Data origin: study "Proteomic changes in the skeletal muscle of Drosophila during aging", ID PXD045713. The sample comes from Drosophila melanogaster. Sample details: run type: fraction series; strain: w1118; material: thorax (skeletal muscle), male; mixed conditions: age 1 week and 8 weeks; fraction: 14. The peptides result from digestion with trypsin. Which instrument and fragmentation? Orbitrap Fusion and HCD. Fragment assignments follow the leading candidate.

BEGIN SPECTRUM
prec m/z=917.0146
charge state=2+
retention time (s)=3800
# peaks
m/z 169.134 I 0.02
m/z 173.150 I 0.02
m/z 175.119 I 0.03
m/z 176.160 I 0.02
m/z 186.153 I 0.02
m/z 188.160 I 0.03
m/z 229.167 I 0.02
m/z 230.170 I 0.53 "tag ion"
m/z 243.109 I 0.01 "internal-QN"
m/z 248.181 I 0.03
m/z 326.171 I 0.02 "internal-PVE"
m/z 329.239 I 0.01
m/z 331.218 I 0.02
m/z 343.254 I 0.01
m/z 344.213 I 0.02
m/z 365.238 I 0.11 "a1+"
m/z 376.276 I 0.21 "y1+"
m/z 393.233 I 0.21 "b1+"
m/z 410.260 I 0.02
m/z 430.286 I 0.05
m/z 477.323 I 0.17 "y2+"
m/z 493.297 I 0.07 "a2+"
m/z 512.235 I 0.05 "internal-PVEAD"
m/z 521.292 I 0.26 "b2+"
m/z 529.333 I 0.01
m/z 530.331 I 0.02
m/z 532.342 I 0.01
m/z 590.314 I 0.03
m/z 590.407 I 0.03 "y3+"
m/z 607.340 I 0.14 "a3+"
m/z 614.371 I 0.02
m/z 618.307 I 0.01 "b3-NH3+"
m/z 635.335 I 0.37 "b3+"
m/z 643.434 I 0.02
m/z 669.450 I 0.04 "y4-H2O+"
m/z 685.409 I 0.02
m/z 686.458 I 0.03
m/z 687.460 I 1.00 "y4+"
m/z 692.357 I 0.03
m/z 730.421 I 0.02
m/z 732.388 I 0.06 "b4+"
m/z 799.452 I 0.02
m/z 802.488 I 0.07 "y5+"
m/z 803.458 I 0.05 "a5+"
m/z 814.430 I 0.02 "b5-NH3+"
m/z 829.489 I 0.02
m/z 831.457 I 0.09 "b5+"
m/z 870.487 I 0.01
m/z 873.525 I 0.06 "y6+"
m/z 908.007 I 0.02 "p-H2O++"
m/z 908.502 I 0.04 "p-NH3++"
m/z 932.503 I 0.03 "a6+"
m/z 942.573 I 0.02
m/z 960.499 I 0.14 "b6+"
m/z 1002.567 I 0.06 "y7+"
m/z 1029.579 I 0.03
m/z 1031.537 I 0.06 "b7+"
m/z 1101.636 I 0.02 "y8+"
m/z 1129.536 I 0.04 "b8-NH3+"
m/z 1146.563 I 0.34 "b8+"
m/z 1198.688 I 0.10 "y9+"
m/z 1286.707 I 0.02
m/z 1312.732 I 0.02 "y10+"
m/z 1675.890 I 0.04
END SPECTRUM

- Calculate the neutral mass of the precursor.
  First m/z − 1.00728, then × 2: 1832.015 Da.

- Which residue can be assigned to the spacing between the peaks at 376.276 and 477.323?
  A residue mass of 101.048, that of threonine (T), matches the observed gap of 101.047.

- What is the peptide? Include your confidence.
  1. (tmt)-YQNPVEADPLTK(tmt) [99%]

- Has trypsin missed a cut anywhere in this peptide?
  Zero.

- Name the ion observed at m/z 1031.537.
  m/z 1031.537 = b7+; the first 7 residues (YQNPVEA), charge 1+.

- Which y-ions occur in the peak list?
  y1, y2, y3, y4, y5, y6, y7, y8, y9 and y10.

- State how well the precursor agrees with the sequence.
  Calculation gives m/z 917.0116, hence an error of +3.3 ppm.